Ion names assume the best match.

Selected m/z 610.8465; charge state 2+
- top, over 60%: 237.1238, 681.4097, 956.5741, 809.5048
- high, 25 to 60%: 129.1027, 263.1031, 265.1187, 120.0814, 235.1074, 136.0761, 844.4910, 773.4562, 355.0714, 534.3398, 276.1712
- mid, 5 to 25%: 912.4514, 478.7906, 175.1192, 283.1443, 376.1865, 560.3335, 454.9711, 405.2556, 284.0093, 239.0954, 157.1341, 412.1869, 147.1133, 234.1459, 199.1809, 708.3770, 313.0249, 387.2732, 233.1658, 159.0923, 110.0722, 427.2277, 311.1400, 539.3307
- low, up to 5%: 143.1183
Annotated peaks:
m/z 120.0814: imm F
m/z 136.0761: imm Y
m/z 175.1192: y1
m/z 237.1238: a2
m/z 265.1187: b2
m/z 276.1712: internal FK
m/z 283.1443: internal YF-CO
m/z 311.1400: internal YF
m/z 387.2732: y3
m/z 405.2556: y6 2+
m/z 412.1869: b3
m/z 478.7906: y7 2+
m/z 534.3398: y4
m/z 681.4097: y5
m/z 809.5048: y6
m/z 956.5741: y7
First choice: TYFKFFIVR, probability 0.99
Mods: none | Molecular formula: C63H89N13O12 | Theoretical neutral mass: 1219.6754 Da | Matched intensity: 59% | Taxon: Homo sapiens | Residues the ladder does not order: T1-Y2, I7-V8

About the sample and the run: In terms of species, the sample is from Homo sapiens. Protease: trypsin. Fragmentation used: HCD.